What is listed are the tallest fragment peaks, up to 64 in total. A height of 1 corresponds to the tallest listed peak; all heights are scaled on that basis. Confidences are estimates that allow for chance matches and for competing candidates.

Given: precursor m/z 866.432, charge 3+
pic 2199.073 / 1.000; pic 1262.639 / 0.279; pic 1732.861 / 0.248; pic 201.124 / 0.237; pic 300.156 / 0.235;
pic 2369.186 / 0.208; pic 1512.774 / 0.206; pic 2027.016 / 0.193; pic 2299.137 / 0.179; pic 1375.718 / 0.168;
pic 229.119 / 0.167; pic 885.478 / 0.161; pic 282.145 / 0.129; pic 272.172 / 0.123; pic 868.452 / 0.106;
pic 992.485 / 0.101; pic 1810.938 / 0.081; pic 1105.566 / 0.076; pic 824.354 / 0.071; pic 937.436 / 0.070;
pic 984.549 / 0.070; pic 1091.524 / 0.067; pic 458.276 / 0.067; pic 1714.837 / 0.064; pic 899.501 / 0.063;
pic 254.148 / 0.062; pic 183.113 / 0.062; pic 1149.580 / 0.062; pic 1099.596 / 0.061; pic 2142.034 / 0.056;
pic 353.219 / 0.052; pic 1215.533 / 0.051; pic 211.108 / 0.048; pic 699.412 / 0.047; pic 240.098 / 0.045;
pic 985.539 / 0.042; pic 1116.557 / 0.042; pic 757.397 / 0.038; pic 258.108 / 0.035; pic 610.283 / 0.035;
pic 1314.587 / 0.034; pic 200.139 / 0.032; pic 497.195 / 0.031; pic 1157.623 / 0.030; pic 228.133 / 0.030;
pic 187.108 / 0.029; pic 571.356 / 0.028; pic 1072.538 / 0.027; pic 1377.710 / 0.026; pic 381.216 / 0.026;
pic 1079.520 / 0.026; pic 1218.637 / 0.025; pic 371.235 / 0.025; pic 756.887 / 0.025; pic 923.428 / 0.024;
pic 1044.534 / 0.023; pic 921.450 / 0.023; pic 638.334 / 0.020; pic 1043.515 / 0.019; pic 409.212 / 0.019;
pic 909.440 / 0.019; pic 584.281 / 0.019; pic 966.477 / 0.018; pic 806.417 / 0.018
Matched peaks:
y2 +PR: 272.172
y3 +V: 371.235
y4 +S: 458.276
y5 +I: 571.356
y6 +Q: 699.412
y8 +GE: 885.478
y9 +V: 984.549
y10 +D: 1099.596
y11 +Y: 1262.639
y12 +I: 1375.718
y13 +H: 1512.774
y13^2+: 756.887
y16 +GQL: 1810.938
y18 +SE: 2027.016
y19 +D: 2142.034
y20 +G: 2199.073
y21^2+ +V: 1149.580
y22 +A: 2369.186
b2 +EV: 229.119
b3 +A: 300.156
y8-NH3: 868.452
y20-NH3^2+: 1091.524
b2-H2O: 211.108
b3-H2O: 282.145
b4-H2O: 381.216
a2: 201.124
internal SV: 187.108
internal AVG: 228.133
internal EQ-H2O: 240.098
internal EQ: 258.108
Candidates:
1) EVAVGDSEGQLHIYDVGEQISVPR, probability 0.99
Formula: C112H177N31O40
Calculated mass: 2596.2769 Da
Share of listed intensity explained: 70%
Source protein: Dynein, cytoplasmic 1, intermediate chain 2a-like isoform X1 (dync1i2b, A0A8M3B334)
Species: Danio rerio
Measured neutral mass: 2596.274 Da
Order taken from the database: E1-V2, S7-E8, G9-L11, G17-E18, P23-R24

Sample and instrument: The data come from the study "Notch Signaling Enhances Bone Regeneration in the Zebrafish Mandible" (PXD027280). The sample material stems from Danio rerio. Experimental condition: material: regenerating mandible tissue. Enzyme used for proteolysis: trypsin. Spectrometer: Q Exactive HF. Fragments with a clear isotope pattern were recalculated as singly charged ions.